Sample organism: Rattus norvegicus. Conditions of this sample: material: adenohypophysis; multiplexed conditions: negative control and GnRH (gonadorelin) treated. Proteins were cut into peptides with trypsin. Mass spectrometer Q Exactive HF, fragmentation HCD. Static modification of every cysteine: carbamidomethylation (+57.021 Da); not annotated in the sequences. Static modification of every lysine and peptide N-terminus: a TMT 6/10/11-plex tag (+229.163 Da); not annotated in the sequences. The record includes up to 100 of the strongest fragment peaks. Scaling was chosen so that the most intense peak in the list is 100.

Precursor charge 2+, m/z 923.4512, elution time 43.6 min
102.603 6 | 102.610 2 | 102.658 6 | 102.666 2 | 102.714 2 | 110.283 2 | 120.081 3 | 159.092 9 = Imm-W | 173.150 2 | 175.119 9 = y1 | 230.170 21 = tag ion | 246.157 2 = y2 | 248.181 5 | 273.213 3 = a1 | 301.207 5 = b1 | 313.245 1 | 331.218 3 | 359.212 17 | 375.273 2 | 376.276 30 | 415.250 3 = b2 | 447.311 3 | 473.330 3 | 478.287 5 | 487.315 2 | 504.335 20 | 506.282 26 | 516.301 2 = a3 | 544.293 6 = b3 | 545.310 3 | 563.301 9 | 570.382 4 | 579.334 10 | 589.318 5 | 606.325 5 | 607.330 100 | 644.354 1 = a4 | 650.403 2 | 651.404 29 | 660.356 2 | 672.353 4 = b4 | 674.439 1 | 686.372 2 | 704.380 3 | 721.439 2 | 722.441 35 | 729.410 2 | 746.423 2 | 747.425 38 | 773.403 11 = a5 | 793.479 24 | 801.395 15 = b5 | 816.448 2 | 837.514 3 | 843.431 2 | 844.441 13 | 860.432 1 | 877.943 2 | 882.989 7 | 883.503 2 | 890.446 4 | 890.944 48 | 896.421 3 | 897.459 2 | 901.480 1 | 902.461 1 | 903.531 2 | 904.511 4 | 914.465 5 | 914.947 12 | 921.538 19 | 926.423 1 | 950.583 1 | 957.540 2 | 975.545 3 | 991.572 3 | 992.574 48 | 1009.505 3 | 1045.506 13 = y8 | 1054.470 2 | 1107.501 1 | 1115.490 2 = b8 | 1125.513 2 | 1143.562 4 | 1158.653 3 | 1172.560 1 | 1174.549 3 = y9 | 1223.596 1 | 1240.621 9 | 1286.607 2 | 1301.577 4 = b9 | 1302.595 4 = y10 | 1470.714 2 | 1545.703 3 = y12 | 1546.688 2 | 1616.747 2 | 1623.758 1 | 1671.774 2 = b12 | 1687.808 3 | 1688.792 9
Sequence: ANEQEPCGWWLAR
How sure: 0.90
Also possible: none
Formula: C79[13C]4H121N22[15N]O23S
Monoisotopic mass: 1844.8831 Da
Precursor mass error: +2.6 ppm
Protein match: FMR1 autosomal homolog 2 (Fxr2, A0A8J8YNR6)
Species: Rattus norvegicus
Order taken from the database: P6-G8, W10-L11